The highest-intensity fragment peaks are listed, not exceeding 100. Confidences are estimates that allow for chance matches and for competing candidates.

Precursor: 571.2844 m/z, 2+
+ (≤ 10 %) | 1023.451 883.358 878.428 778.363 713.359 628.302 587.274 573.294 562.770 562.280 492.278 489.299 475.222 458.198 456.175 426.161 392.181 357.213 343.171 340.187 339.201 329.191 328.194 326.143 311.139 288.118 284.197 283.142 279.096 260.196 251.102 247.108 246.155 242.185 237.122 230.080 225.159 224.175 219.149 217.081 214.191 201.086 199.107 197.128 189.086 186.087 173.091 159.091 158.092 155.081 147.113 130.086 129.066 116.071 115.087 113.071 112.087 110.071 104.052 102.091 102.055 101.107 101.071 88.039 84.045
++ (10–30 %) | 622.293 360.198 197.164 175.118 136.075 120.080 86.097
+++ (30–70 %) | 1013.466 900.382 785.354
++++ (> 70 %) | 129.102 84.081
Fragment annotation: 175.118 = y1, 246.155 = y2, 360.198 = y3, 475.222 = y4, 622.293 = y5, 785.354 = y6, 900.382 = y7, 1013.466 = y8, 242.185 = b2, 357.213 = b3, 158.092 = y1-NH3, 343.171 = y3-NH3, 458.198 = y4-NH3, 883.358 = y7-NH3, 224.175 = b2-H2O, 225.159 = b2-NH3, 339.201 = b3-H2O, 340.187 = b3-NH3, 101.107 = a1, 214.191 = a2, 562.280 = parent-H2O++, 562.770 = parent-NH3++, 186.087 = internal NA, 251.102 = internal DY-CO, 279.096 = internal DY, 283.142 = internal YF-CO, 311.139 = internal YF, 392.181 = internal LDY, 426.161 = internal DYF, 84.081 = Imm-K-NH3, 86.097 = Imm-L/I, 88.039 = Imm-D, 112.087 = Imm-R-NH3, 120.080 = Imm-F, 136.075 = Imm-Y
Proposed sequence: KLDYFDNAR
Estimated probability: 99%
Also possible: none
Molecular formula: C51H76N14O16
Calculated monoisotopic mass: 1140.5564 Da
Share of listed intensity explained: 70%
Bonds covered: 8 of 8

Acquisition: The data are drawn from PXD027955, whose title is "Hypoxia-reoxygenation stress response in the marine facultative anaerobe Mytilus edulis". Taxonomy: Mytilus edulis. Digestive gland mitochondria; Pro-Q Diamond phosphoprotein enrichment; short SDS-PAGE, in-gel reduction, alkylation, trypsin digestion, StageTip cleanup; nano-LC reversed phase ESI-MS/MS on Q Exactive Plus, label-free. Sample details: material: digestive gland mitochondria; extract: phosphoprotein enrichment; treatment: hypoxia-reoxygenation (10 min anoxia, 15 min reoxygenation). Digest: trypsin.